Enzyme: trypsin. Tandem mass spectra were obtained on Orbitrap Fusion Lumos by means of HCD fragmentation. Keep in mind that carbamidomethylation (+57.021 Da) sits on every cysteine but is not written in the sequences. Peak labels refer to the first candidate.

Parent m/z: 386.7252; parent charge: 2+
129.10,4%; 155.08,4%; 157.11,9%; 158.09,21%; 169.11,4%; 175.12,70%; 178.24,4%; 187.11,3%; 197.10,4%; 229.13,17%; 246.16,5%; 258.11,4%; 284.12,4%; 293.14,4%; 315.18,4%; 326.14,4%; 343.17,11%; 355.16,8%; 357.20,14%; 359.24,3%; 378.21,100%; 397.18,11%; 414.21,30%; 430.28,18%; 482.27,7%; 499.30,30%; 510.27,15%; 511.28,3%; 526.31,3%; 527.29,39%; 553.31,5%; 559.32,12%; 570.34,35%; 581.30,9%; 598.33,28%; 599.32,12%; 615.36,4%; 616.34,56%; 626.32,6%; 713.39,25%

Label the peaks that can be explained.
parent-NH3^2 (378.21), y1 (175.12), y6 (616.34), b5 (527.29), a6 (570.34), b4 (414.21), a5 (499.30), b6 (598.33), y1-NH3 (158.09), y4 (430.28), y2-NH3 (229.13), b5-NH3 (510.27), y5 (559.32), b4-NH3 (397.18), b3 (343.17), b6-NH3 (581.30), y1-H2O (157.11), y2 (246.16), b2-NH3 (197.10), int. GEA (258.11), b3-NH3 (326.14), a3 (315.18), y3 (359.24)

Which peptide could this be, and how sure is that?
RGEAIAR, probability 99%

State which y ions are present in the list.
y1, y2, y3, y4, y5 and y6.

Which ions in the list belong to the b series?
b3, b4, b5 and b6.

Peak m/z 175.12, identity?
m/z 175.12 is due to y1, that is, the last residue (R), charge 1+.